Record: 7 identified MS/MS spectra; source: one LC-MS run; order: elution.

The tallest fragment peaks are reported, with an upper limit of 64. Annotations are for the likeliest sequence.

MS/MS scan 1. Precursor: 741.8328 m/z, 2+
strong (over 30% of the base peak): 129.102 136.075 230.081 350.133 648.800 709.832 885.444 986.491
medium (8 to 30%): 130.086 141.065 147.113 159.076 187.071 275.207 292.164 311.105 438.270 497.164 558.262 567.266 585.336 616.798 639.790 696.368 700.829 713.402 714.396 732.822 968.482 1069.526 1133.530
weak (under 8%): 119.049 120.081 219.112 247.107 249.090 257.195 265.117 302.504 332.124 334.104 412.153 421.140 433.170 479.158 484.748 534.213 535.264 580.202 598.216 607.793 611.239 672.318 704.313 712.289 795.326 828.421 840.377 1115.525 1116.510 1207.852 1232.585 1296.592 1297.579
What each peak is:
147.113 → y1
275.207 → y2
438.270 → y3
585.336 → y4
713.402 → y5
828.421 → y6
885.444 → y7
986.491 → y8
1133.530 → y9
567.266 → y9++
1296.592 → y10
648.800 → y10++
187.071 → b2
350.133 → b3
497.164 → b4
598.216 → b5
129.102 → y1-H2O
130.086 → y1-NH3
257.195 → y2-H2O
696.368 → y5-NH3
968.482 → y8-H2O
484.748 → y8-H2O++
1069.526 → y9-CH4SO
1115.525 → y9-H2O
1116.510 → y9-NH3
535.264 → y9-CH4SO++
558.262 → y9-H2O++
1232.585 → y10-CH4SO
616.798 → y10-CH4SO++
639.790 → y10-H2O++
704.313 → y11-H2O++
332.124 → b3-H2O
433.170 → b4-CH4SO
479.158 → b4-H2O
580.202 → b5-H2O
159.076 → a2
709.832 → parent-CH4SO++
732.822 → parent-H2O++
249.090 → internal M[Oxidation]T
292.164 → internal YK
311.105 → internal YM[Oxidation]
412.153 → internal YM[Oxidation]T
421.140 → internal M[Oxidation]TGD
120.081 → imm F
136.075 → imm Y
Candidate: GEYM[Oxidation]TGDQFYKK
ID confidence: 99%

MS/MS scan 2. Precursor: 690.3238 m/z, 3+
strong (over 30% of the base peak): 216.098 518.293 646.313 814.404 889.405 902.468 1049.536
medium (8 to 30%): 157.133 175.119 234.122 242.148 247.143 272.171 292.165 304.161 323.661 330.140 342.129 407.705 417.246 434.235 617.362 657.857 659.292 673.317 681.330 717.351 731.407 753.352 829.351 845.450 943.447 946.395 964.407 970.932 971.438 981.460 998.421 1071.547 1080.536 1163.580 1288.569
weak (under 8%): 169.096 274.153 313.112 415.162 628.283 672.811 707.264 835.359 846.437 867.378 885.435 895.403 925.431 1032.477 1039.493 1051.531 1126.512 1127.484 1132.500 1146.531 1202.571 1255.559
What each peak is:
175.119 → y1
434.235 → y4
646.313 → y6
323.661 → y6++
717.351 → y7
814.404 → y8
407.705 → y8++
943.447 → y9
1071.547 → y10
1202.571 → y11
889.405 → y16++
970.932 → y17++
292.165 → b2
867.378 → b7
998.421 → b8
1126.512 → b9
1255.559 → b10
628.283 → b10++
925.431 → y9-H2O
274.153 → b2-H2O
169.096 → internal PA
342.129 → internal PED
707.264 → internal PEDSFM
971.438 → y17++ 13C
Candidate: KYPEDSFMKEPAPDTTGR
ID confidence: 99%
Likely co-fragmented peptide: TNNFGNNVTIER, 2+, precursor 689.84. Ions: b2 216.098, y2 304.161, b3 330.140, y3 417.246, y4 518.293, y5 617.362, y6 731.407, y7 845.450, y8 902.468, y9 1049.536, y10 1163.580

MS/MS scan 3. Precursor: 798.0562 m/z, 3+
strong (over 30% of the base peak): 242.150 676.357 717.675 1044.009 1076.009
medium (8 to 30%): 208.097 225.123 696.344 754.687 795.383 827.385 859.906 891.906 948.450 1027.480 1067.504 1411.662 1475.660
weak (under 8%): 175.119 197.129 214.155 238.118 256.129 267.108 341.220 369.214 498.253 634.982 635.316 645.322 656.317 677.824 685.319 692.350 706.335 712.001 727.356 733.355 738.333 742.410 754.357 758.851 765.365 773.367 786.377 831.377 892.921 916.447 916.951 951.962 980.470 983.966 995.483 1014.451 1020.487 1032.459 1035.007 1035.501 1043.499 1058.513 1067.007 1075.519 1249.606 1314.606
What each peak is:
175.119 → y1
676.357 → y5
758.851 → y12++
827.385 → y13++
891.906 → y14++
948.450 → y15++
983.966 → y16++
1027.480 → y17++
685.319 → y17+++
1076.009 → y18++
717.675 → y18+++
242.150 → b2
773.367 → y6-H2O
795.383 → y13-CH4SO++
859.906 → y14-CH4SO++
916.447 → y15-CH4SO++
951.962 → y16-CH4SO++
995.483 → y17-CH4SO++
1044.009 → y18-CH4SO++
1067.007 → y18-H2O++
1067.504 → y18-NH3++
225.123 → b2-NH3
214.155 → a2
238.118 → internal PSA-H2O
256.129 → internal PSA
267.108 → internal EH
369.214 → internal PSAL
498.253 → internal PSALE
635.316 → internal PSALEH
916.951 → y15-CH4SO++ 13C
Candidate: LQPSALEHYATSM[Oxidation]RDPAFWR
ID confidence: 90%

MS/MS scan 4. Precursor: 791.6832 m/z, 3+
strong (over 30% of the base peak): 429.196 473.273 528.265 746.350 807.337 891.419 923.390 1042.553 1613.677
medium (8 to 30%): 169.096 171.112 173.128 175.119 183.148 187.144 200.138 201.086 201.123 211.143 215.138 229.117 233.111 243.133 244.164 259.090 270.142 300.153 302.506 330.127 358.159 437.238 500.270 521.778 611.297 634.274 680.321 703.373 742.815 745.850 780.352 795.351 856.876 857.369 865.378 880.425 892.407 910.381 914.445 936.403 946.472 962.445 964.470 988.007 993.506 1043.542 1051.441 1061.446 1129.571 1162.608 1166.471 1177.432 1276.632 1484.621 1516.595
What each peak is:
233.111 → y2
865.378 → y7
936.403 → y8
1051.441 → y9
1166.471 → y10
923.390 → y17++
171.112 → b2
300.153 → b3
429.196 → b4
528.265 → b5
946.472 → b9-H2O
500.270 → a5
330.127 → internal AEE
358.159 → internal EEV
437.238 → internal PPLE
Candidate: VAEEVPPLEGGEDDASRMEEVD
ID confidence: 90%

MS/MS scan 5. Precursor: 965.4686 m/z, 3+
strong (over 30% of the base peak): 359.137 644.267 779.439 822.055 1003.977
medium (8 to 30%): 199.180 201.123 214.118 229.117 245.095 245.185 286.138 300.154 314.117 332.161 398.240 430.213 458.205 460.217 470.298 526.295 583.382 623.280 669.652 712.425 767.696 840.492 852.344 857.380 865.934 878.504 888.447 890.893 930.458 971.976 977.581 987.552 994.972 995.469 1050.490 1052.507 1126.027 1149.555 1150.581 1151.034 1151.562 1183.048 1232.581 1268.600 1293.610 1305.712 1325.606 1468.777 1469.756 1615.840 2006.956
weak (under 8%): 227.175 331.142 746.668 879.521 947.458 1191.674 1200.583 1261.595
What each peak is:
245.185 → y2
888.447 → y8
227.175 → b2
470.298 → b4
583.382 → b5
712.425 → b6
840.492 → b7
987.552 → b8
1615.840 → b13
865.934 → b14++
930.458 → b15++
2006.956 → b16
1003.977 → b16++
1052.507 → b17++
1126.027 → b18++
1183.048 → b19++
1232.581 → b20++
1325.606 → b22++
994.972 → b16-H2O++
995.469 → b16-NH3++
199.180 → a2
286.138 → internal VAD
300.154 → internal ADL
359.137 → internal PM[Oxidation]N
458.205 → internal PM[Oxidation]NV
644.267 → internal PM[Oxidation]NVAD
Candidate: ILKDIEQFYNTHIDEM[Oxidation]PM[Oxidation]NVADLI
ID confidence: 99%

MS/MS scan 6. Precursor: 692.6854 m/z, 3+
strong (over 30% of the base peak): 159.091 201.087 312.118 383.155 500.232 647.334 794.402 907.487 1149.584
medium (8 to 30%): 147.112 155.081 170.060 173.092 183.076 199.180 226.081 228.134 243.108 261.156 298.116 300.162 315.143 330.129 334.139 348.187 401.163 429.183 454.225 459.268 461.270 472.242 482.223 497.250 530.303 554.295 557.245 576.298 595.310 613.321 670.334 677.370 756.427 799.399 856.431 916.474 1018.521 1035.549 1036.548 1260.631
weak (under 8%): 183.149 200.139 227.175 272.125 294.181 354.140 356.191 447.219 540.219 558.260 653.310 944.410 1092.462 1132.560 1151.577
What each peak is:
147.112 → y1
261.156 → y2
348.187 → y3
461.270 → y4
576.298 → y5
647.334 → y6
794.402 → y7
907.487 → y8
1035.549 → y9
1149.584 → y10
201.087 → b2
330.129 → b3
401.163 → b4
500.232 → b5
613.321 → b6
799.399 → b7
1018.521 → y9-NH3
1132.560 → y10-NH3
183.076 → b2-H2O
312.118 → b3-H2O
383.155 → b4-H2O
482.223 → b5-H2O
595.310 → b6-H2O
173.092 → a2
472.242 → a5
243.108 → internal QN
272.125 → internal AEA
315.143 → internal WQ
334.139 → internal FAD
356.191 → internal NQL
447.219 → internal LFAD
557.245 → internal WQNQ
159.091 → imm W
1036.548 → y9 13C
Candidate: EAEAVIWQNQLFADLSNK
ID confidence: 99%

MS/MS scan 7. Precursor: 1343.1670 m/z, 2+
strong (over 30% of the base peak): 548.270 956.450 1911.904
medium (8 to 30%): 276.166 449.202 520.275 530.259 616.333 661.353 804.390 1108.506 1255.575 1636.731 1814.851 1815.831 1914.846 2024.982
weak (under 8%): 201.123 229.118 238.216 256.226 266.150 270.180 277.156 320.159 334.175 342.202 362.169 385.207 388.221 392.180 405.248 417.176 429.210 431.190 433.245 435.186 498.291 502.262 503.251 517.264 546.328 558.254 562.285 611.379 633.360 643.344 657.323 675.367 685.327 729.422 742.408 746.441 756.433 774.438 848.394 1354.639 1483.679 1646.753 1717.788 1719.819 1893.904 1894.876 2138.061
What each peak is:
276.166 → y2
685.327 → y5
848.394 → y6
1108.506 → y8
1255.575 → y9
1354.639 → y10
1483.679 → y11
1646.753 → y12
1717.788 → y13
1814.851 → y14
1911.904 → y15
956.450 → y15++
2024.982 → y16
2138.061 → y17
229.118 → b2
392.180 → b3
449.202 → b4
548.270 → b5
661.353 → b6
774.438 → b7
1894.876 → y15-NH3
431.190 → b4-H2O
530.259 → b5-H2O
643.344 → b6-H2O
756.433 → b7-H2O
201.123 → a2
520.275 → a5
633.360 → a6
746.441 → a7
266.150 → internal PPA
270.180 → internal GVI
277.156 → internal LY
320.159 → internal YGV
334.175 → internal LYG
429.210 → internal PPAY
433.245 → internal LYGV
558.254 → internal PPAYE
657.323 → internal PPAYEV
Candidate: DLYGVILPPAYEVFPYYFFDTR
ID confidence: 99%

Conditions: Species sampled: Nasonia vitripennis. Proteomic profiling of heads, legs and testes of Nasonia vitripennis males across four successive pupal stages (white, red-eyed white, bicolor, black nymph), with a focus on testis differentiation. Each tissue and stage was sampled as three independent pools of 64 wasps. Tissues crushed in liquid nitrogen, lysed in PBS with 0.1% SDS and protease inhibitors; 15 µg short-run SDS-PAGE, single band in-gel reduced, alkylated, trypsin-digested; label-free nanoLC-MS/MS on Q Exactive HF. The proteins underwent trypsin digestion. The instrument used was Q Exactive HF.